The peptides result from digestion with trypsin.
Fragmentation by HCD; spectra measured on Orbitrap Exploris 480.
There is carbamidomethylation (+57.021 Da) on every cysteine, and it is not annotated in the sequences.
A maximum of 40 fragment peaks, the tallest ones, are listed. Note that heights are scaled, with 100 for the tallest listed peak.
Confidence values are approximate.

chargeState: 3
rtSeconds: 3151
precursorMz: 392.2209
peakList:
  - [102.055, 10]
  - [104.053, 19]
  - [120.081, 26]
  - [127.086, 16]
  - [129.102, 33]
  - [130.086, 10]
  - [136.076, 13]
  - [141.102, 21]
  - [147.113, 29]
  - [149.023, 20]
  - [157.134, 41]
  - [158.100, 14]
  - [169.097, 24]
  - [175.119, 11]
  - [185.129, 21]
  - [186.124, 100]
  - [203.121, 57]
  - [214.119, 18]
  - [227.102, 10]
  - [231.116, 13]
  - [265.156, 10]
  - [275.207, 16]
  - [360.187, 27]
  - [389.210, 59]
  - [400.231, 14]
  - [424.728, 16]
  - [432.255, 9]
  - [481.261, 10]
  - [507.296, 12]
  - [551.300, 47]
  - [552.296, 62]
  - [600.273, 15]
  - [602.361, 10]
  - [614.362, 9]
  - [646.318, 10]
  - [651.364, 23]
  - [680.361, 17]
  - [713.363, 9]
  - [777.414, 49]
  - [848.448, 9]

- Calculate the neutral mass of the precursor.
  1173.641 Da. Working: subtract the proton mass 1.00728 from the m/z, then multiply by 3.

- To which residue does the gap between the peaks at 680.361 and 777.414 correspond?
  The distance between the peaks is 97.053, which fits the residue mass of proline (P), 97.053.

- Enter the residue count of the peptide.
  A total of 10 residues.

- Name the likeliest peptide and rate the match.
  NVLAPEFEKK (confidence 99%)

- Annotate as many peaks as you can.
  102.055: imm(E)
120.081: imm(F)
129.102: y1-18
130.086: y1-17
147.113: y1
186.124: a2
214.119: b2
275.207: y2
389.210: y6^2
424.728: y7^2
680.361: y5
777.414: y6
848.448: y7